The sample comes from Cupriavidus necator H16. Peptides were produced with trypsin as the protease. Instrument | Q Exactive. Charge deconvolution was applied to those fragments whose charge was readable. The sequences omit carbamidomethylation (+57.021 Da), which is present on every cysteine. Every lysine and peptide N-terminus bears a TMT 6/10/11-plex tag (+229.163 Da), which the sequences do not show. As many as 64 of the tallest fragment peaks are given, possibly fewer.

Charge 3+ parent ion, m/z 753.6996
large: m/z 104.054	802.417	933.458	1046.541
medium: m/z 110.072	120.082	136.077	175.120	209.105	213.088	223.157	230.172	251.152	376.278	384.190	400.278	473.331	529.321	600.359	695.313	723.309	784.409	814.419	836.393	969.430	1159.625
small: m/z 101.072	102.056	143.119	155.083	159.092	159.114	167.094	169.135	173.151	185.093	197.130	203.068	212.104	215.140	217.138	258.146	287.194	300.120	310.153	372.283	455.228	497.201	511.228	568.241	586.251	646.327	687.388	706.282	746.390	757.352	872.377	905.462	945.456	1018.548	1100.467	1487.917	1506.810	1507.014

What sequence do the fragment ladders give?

The precursor's neutral mass is 2258.077 Da, given m/z 753.6996 and charge 3+.

y series, C-terminal residue first, counted from water plus a proton (19.018):
y? 384.190: +365.172 = a gap that this step does not resolve
y? 455.228: +71.038 = A
y? 757.352: +302.124 = a gap that this step does not resolve
y? 872.377: +115.025 = D
y? 969.430: +97.053 = P
y? 1100.467: +131.037 = M
Remainder from the last y ion to MH+: 1158.62 = a gap that this step does not resolve

Take a proton (1.007) as the start and read the b series from the N-terminus:
b1 287.194: +286.187 = G with the terminal +229.16
b2 400.278: +113.084 = L/I
b3 529.321: +129.043 = E
b4 600.359: +71.038 = A
b5 687.388: +87.029 = S
b6 802.417: +115.029 = D
b7 933.458: +131.041 = M
b8 1046.541: +113.083 = L/I
b9 1159.625: +113.084 = L/I

From these steps alone: GLEASDMLLMPD(302.124 Da)A(365.172 Da). Mass does not tell L from I, so L stands for either.

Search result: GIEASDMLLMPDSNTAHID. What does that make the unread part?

SNT accounts for the 302.124 gap (calc. 302.123).
HID accounts for the 365.172 gap (calc. 365.170).
Calculated mass 2258.076 Da; observed 2258.077 Da.

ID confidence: 0.99
Interpreted peaks: 384.190 (y_3), 455.228 (y_4), 757.352 (y_7), 872.377 (y_8), 969.430 (y_9), 1100.467 (y_10), 287.194 (b_1), 400.278 (b_2), 529.321 (b_3), 600.359 (b_4), 687.388 (b_5), 802.417 (b_6), 933.458 (b_7), 1046.541 (b_8), 1159.625 (b_9), 784.409 (b_6-H2O), 372.283 (a_2), 905.462 (a_7), 1018.548 (a_8), 185.093 (internal-PD-CO), 203.068 (internal-SD), 209.105 (internal-AH), 213.088 (internal-PD), 223.157 (internal-HI-CO), 251.152 (internal-HI), 300.120 (internal-PDS), 310.153 (internal-TAH), 586.251 (internal-PDSNTA), 102.056 (imm E), 104.054 (imm M), 110.072 (imm H), 230.172 (cleaved tag)